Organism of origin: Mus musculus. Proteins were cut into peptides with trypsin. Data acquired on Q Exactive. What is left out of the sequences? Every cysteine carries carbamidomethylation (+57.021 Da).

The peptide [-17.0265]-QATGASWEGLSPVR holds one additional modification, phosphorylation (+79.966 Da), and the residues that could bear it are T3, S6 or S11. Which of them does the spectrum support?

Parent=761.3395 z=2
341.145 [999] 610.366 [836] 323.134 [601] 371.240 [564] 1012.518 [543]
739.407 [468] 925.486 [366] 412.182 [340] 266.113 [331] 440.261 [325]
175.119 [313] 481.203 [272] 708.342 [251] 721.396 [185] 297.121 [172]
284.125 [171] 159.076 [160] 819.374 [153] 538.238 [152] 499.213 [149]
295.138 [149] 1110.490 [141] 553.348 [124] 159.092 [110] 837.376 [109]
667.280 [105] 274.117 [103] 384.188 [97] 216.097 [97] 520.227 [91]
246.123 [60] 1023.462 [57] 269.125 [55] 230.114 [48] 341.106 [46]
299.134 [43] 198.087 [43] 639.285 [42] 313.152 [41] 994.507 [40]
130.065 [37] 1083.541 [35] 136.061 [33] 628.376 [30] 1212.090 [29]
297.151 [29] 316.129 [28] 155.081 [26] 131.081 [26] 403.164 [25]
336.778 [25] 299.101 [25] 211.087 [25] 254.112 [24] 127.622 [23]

The observation of b6 at 499.213, y4 at 538.238 and y6 at 708.342 is consistent with S11 and inconsistent with S6. The signal assigned to b4 at 341.145, b5 at 412.182 and y6 at 708.342 is compatible with S11 and not with T3. Answer: S11 ([-17.0265]-QATGASWEGLS[+79.9663]PVR).

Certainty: 99%
Fragment matches:
131.081,TG-CO internal
155.081,a2
159.076,TG internal
159.092,imm. W
175.119,y1
198.087,GAS-H2O internal
216.097,GAS internal
230.114,ATG internal
246.123,SW-CO internal
266.113,b3-H2O
274.117,SW internal
284.125,b3
313.152,a4
316.129,WE internal
323.134,b4-H2O
341.145,b4
371.240,y3
384.188,a5
412.182,b5
440.261,y4-H3PO4
481.203,b6-H2O
499.213,b6
520.227,y4-H2O
538.238,y4
553.348,y5-H3PO4
610.366,y6-H3PO4
667.280,b7-H2O
708.342,y6
739.407,y7-H3PO4
819.374,y7-H2O
925.486,y8-H3PO4
1012.518,y9-H3PO4
1023.462,y8
1110.490,y9